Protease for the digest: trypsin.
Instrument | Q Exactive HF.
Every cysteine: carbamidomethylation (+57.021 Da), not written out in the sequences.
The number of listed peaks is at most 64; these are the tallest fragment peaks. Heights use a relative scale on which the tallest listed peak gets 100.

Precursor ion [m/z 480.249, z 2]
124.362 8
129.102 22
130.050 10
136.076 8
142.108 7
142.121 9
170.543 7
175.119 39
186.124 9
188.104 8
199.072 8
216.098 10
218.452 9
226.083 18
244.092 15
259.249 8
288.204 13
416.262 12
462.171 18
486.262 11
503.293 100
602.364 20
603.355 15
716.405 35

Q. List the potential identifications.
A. GGENVSQIR
Conf.: 99%
Other candidates: nothing close

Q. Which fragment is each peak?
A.
175.12,y1
216.10,a3
226.08,b3-H2O
244.09,b3
288.20,y2
416.26,y3
486.26,y4-NH3
503.29,y4
602.36,y5
716.41,y6

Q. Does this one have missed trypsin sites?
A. Missed sites: 0.

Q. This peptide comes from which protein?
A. K Homology domain-containing protein (KXV57_005446, A0A9P8NIV2), residues 130 to 138.

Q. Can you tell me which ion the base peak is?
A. mz=503.293; ion=y4; description=the last 4 residues (SQIR), charge 1+